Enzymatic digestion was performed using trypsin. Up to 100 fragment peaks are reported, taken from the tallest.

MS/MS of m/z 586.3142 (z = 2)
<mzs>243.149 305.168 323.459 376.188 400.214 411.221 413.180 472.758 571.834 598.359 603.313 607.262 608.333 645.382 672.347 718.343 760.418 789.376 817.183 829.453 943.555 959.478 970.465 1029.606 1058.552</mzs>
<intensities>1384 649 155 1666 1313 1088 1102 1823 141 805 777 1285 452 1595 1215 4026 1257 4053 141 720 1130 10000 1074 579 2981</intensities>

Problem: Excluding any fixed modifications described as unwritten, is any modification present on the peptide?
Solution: Modifications to report: none.

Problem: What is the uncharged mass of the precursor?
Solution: Taking the proton mass 1.00728 off the m/z and then multiplying by 2 gives 1170.614 Da.

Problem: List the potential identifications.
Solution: IVGLADAVEER
Estimated probability: 99%

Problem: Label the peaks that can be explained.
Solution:
m/z 959.478: y9+
m/z 789.376: y7+
m/z 718.343: y6+
m/z 1058.552: y10+
m/z 603.313: y5+

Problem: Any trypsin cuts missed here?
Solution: No.